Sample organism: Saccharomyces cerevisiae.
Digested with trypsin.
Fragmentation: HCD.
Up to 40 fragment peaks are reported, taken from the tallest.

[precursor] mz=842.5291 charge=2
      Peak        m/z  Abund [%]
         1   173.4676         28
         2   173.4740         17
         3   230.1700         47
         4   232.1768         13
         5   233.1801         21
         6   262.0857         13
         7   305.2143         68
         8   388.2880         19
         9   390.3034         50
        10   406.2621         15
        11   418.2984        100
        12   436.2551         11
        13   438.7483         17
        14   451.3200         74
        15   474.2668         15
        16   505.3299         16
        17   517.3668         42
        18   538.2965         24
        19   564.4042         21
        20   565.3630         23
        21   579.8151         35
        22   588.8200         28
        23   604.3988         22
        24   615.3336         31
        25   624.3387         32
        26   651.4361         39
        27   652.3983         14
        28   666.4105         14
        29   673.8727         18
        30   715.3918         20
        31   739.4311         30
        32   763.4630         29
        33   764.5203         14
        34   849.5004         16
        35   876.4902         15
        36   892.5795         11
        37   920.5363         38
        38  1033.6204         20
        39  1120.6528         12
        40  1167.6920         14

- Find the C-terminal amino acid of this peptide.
  Lysine (K).

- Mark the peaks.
  - 451.3200: y1
- 564.4042: y2
- 651.4361: y3
- 764.5203: y4
- 892.5795: y6
- 1167.6920: y9
- 418.2984: b1
- 517.3668: b2
- 604.3988: b3
- 849.5004: b6
- 920.5363: b7
- 1033.6204: b8
- 1120.6528: b9
- 390.3034: a1
- 305.2143: cleaved tag

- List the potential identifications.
  (itraq8)-IVSSTGALSLK(itraq8)
Probability correct: 99%
Also possible: n/a

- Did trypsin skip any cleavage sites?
  No.

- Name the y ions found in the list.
  y1, y2, y3, y4, y6 and y9.

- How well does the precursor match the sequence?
  The mass error is +2.6 ppm, as the calculated m/z is 842.5269.

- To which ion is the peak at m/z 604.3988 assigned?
  m/z 604.3988 corresponds to b3, i.e. the first 3 residues (IVS), charge 1+.